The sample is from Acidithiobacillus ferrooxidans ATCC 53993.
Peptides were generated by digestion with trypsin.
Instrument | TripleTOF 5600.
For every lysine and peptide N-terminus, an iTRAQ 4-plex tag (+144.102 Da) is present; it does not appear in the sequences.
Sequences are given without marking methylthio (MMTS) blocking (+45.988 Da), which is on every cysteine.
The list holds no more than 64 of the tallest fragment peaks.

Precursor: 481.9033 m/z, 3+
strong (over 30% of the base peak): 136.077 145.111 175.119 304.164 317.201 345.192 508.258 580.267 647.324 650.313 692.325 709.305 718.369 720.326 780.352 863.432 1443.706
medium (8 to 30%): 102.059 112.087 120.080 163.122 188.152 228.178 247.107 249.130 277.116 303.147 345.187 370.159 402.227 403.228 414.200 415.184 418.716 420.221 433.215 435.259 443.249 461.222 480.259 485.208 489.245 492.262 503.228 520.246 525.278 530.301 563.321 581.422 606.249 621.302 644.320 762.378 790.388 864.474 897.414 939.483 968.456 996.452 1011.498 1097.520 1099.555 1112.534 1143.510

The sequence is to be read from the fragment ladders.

Charge 3+ and m/z 481.9033 put the neutral mass of the precursor at 1442.688 Da.

The y ions, taken from the C-terminus, build up from water plus a proton (19.018):
y1 175.119: +156.101 = R
y2 304.164: +129.045 = E
y4 580.267: +276.103 = a gap that fits E + F (order open)
y5 709.305: +129.038 = E
y6 780.352: +71.047 = A
MH+ - last y ion: 663.34 = a stretch that the mass alone does not identify

b series from the N-terminal end, starting value H+ (1.007):
b2 345.187: +344.180 = a gap that fits A + E, after taking off the terminal +144.10 (order open)
b3 508.258: +163.071 = Y
b? 1011.498: +503.240 = a stretch that the mass alone does not identify
From the final b ion to the full peptide (MH+, water subtracted): 414.19 = a stretch that the mass alone does not identify

Joining the ladders at b 508.258 and y 780.352: 156.09 = R
Joining the ladders at b 1011.498 and y 580.267: 147.06 = F
Joining the ladders at b 1011.498 and y 304.164: 129.04 = E

Combined: [344.180]YRAEFEER. These steps give only the mass of each gap.

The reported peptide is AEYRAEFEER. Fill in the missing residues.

Gap 344.180 -> (+144.10)-AE (344.182)
Calculated mass 1442.691 Da; observed 1442.688 Da.

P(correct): 99%
Matched peaks: y1 at 175.119, y2 at 304.164, y4 at 580.267, y5 at 709.305, y6 at 780.352, b2 at 345.187, b3 at 508.258, b7 at 1011.498, b4-17 at 647.324, b5-17 at 718.369, a1 at 188.152, a3 at 480.259, internal EYRA at 520.246, R-17 immonium at 112.087, F immonium at 120.080, Y immonium at 136.077, whole tag at 145.111